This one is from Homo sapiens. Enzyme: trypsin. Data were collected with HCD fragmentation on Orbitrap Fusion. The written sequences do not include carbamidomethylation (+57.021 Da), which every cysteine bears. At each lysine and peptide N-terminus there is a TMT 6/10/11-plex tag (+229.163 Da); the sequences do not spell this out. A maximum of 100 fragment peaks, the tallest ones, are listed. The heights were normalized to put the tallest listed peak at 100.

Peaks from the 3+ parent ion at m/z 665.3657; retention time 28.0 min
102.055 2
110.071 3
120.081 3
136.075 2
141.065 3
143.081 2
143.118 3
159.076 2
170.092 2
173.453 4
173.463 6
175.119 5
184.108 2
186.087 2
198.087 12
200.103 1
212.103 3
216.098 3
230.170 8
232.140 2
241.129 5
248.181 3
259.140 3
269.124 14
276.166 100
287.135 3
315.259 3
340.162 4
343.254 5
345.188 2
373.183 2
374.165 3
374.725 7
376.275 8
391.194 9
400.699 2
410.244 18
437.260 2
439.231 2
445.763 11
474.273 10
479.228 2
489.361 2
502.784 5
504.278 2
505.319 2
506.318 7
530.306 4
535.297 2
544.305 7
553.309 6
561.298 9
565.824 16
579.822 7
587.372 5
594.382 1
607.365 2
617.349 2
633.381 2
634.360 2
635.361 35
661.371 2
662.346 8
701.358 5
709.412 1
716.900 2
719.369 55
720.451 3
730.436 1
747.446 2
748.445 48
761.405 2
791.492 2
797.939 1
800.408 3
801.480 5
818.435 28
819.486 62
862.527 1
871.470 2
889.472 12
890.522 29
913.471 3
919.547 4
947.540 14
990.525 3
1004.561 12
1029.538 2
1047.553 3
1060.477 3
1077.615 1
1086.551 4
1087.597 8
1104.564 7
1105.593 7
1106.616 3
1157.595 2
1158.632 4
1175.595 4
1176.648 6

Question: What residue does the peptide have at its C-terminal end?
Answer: Arginine (R).

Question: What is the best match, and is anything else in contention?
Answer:
1. IYELAAGGTAVGTGLN[Deamidated]TR (confidence 99%)

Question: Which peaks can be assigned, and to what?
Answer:
276.166: y2
819.486: b5
719.369: y7
748.445: b4
635.361: b3
890.522: b6
818.435: y8
947.540: b7
1004.561: b8
889.472: y9
198.087: internal GGT-H2O
561.298: y5
391.194: y3
662.346: y6
1087.597: b9-H2O
230.170: tag ion
1104.564: y12
506.318: b2
1176.648: b10
175.119: y1
701.358: y7-H2O
343.254: b1
1158.632: b10-H2O
1086.551: y12-H2O
919.547: a7
1175.595: y13
216.098: internal GGT
259.140: y2-NH3
374.165: y3-NH3
990.525: y10
287.135: internal AGGT
141.065: internal GT-H2O
720.451: a4
315.259: a1
159.076: internal GT
607.365: a3
1157.595: y13-H2O
136.075: Imm-Y
617.349: b3-H2O
186.087: internal AGG
102.055: Imm-E
373.183: y3-H2O
504.278: y4
871.470: y9-H2O
1029.538: y11-H2O
143.081: internal AA
730.436: b4-H2O
200.103: internal AAG
862.527: a6

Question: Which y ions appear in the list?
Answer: y1, y2, y3, y4, y5, y6, y7, y8, y9, y10, y12 and y13.

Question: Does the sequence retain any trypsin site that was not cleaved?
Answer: Missed sites: 0.

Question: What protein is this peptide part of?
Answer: Fumarate hydratase, mitochondrial (FH, P07954), residues 269 to 286.